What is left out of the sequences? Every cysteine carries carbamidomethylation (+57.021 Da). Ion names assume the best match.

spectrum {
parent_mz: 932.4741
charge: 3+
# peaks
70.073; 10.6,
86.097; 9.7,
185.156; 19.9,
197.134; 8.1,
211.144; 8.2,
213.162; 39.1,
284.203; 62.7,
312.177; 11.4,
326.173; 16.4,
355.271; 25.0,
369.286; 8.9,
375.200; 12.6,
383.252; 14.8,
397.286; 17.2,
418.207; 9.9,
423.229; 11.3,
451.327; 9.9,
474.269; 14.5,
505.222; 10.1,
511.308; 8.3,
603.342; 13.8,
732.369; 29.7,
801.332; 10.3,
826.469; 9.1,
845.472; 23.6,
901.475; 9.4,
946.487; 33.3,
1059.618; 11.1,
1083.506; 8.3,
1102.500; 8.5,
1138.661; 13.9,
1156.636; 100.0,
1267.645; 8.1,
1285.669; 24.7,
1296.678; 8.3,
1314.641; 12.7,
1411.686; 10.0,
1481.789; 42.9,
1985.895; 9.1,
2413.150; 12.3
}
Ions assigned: y3 at 375.200, y4 at 474.269, y8 at 946.487, y10 at 1156.636, y11 at 1285.669, y13 at 1481.789, b2 at 213.162, b12-18 at 1296.678, int. PL at 211.144, int. EPV at 326.173, int. PVEP at 423.229, Imm-L/I at 86.097
Proposed sequence: VLAVLNEASCKEPVEPLTLEEVAER
How sure: probable
PTMs: only the fixed ones; Formula: C121H203N31O42S; Error: -14.9 ppm; Share of listed intensity explained: 44%; Bond coverage: 7 of 24; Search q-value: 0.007; Source protein: Glucose-6-phosphate isomerase (VNO77_11108, A0AAN9R2H3)

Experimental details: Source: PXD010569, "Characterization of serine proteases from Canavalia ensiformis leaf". Sample species: Canavalia ensiformis. Sample conditions: run type: fraction series; material: leaf; extract: water extract, benzamidine-sepharose affinity eluate (serine protease enriched); fraction: gel band 2. The enzyme used for digestion was trypsin. The data come from Q-Tof micro.